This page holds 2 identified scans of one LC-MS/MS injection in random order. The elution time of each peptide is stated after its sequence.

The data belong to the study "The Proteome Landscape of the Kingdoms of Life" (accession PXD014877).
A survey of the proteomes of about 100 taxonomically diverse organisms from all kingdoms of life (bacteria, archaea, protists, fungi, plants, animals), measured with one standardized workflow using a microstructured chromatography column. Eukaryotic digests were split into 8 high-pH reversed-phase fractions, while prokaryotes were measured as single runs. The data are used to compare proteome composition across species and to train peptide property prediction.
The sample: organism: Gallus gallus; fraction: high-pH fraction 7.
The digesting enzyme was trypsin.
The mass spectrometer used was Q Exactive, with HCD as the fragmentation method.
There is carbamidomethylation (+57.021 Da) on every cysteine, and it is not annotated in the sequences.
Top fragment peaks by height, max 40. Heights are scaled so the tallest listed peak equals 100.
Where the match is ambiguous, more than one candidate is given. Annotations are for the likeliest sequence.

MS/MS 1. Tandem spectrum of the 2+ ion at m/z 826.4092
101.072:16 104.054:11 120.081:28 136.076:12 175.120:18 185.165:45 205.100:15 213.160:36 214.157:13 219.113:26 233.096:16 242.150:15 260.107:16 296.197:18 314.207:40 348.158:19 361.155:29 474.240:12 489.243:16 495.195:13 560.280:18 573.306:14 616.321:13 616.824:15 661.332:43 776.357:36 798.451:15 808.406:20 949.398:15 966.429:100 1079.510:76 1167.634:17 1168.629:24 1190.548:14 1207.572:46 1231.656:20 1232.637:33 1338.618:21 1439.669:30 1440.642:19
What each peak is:
101.072,immonium Q
104.054,immonium M
175.120,y1
185.165,a2
205.100,int. TM-CO
213.160,b2
214.157,int. QI-CO
233.096,int. TM
242.150,int. QI
260.107,int. MQ
296.197,b3-H2O
314.207,b3
361.155,int. TMQ
474.240,int. TMQI
489.243,y4
560.280,y5
573.306,b5
661.332,y6
776.357,y7
949.398,y8-NH3
966.429,y8
1079.510,y9
1190.548,y10-NH3
1207.572,y10
1338.618,y11
1439.669,y12
Rank 1: LVTMQIW[+3.9949]DTAGQER (90%)
Eluted at 124.5 min

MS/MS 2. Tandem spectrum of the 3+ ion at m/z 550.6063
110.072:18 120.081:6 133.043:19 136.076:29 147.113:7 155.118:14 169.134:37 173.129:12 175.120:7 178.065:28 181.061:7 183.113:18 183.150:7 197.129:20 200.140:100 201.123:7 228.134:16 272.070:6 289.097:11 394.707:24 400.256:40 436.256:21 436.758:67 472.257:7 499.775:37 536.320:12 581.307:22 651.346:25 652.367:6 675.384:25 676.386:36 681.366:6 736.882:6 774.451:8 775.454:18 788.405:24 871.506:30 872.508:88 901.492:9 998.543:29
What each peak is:
110.072,immonium H
133.043,a1
136.076,immonium Y
175.120,y1
272.070,b2-NH3
289.097,b2
394.707,y6(2+)
499.775,y8(2+)
536.320,y4
581.307,y9(2+)
651.346,y5
681.366,y11(2+)
736.882,y12-NH3(2+)
788.405,y6
901.492,y7
998.543,y8
Rank 1: CQSIYPLHDVYVR (99%)
Eluted at 108.6 min